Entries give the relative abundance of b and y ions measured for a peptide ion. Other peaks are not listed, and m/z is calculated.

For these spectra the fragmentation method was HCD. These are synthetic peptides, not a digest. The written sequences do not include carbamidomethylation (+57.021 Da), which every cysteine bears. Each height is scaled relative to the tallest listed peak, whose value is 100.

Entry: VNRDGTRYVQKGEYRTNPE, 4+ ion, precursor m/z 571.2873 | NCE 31
965.432,7 = y8
908.411,3 = y7
779.368,5 = y6
752.387,2 = b13 2+
680.012,100 = b17 3+
659.355,15 = b11 2+
641.998,3 = b16 3+
616.305,2 = y5
608.315,3 = b15 3+
599.967,12 = y15 3+
595.307,19 = b10 2+
556.281,3 = b14 3+
547.267,3 = y9 2+
531.278,8 = b9 2+
501.927,5 = b13 3+
485.247,12 = b4
481.744,3 = b8 2+
458.913,3 = b12 3+
400.212,2 = b7 2+
245.113,44 = y2

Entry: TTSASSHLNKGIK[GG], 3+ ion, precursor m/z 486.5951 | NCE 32
1097.606,4 = y9
1010.574,4 = y8
923.542,8 = y7
786.483,20 = y6
678.865,22 = y12 2+
673.399,20 = y5
628.341,100 = y11 2+
584.825,20 = y10 2+
559.356,9 = y4
549.307,21 = y9 2+
505.791,10 = y8 2+
462.275,13 = y7 2+
431.261,12 = y3
374.240,9 = y2
261.156,62 = y1
203.103,34 = b2
131.081,7 = y1 2+

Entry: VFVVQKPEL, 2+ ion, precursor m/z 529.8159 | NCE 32
959.556,8 = y8
812.488,48 = y7
713.419,46 = y6
614.351,25 = y5
486.292,44 = y4
464.269,32 = b8 2+
358.197,41 = y3
346.213,22 = b3
247.144,100 = b2
132.102,7 = y1

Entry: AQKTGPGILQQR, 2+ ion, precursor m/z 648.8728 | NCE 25
1122.627,4 = b11
1097.643,26 = y10
994.568,2 = b10
969.548,89 = y9
868.500,68 = y8
866.509,3 = b9
811.478,39 = y7
753.425,7 = b8
714.426,3 = y6
657.404,3 = y5
613.354,9 = y11 2+
549.325,100 = y10 2+
544.320,18 = y4
486.267,17 = b5
431.236,8 = y3
429.246,29 = b4
328.198,16 = b3
303.178,5 = y2
200.103,39 = b2
175.119,4 = y1

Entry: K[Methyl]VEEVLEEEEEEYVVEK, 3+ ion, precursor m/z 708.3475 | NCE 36
1486.680,2 = b12
1282.568,5 = y10
1228.594,7 = b10
1153.526,9 = y9
1099.552,20 = b9
1024.483,22 = y8
970.509,38 = b8
895.441,25 = y7
841.467,55 = b7
766.398,26 = y6
712.424,66 = b6
637.356,27 = y5
614.801,1 = b10 2+
599.340,100 = b5
550.280,2 = b9 2+
500.271,49 = b4
485.758,2 = b8 2+
474.292,28 = y4
375.224,52 = y3
371.229,13 = b3
276.155,31 = y2
242.186,5 = b2
147.113,21 = y1

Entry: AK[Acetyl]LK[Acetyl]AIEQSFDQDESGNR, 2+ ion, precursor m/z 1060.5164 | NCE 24
1878.883,8 = y16
1765.799,16 = y15
1687.817,3 = b14
1595.693,62 = y14
1524.656,58 = y13
1443.748,6 = b12
1411.572,100 = y12
1315.689,10 = b11
1282.529,55 = y11
1200.662,3 = b10
1154.471,74 = y10
1067.439,38 = y9
1053.594,14 = b9
1024.998,2 = y17 2+
966.562,22 = b8
939.945,30 = y16 2+
920.370,40 = y8
883.403,17 = y15 2+
838.503,29 = b7
805.344,25 = y7
709.461,68 = b6
677.285,19 = y6
596.377,68 = b5
562.258,16 = y5
525.340,56 = b4
433.215,29 = y4
355.234,53 = b3
346.183,16 = y3
289.162,3 = y2
242.150,49 = b2
175.119,9 = y1

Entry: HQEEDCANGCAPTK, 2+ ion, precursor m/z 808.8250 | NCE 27
1479.584,24 = y13
1470.537,3 = b13
1351.525,100 = y12
1272.437,52 = b11
1222.483,25 = y11
1201.400,11 = b10
1093.440,20 = y10
1041.369,3 = b9
984.348,11 = b8
978.413,38 = y9
870.305,12 = b7
818.383,10 = y8
799.268,7 = b6
747.345,18 = y7
740.296,35 = y13 2+
639.237,28 = b5
633.302,22 = y6
576.281,3 = y5
524.210,13 = b4
416.250,24 = y4
395.167,14 = b3
345.213,80 = y3
266.125,90 = b2
248.160,3 = y2
147.113,9 = y1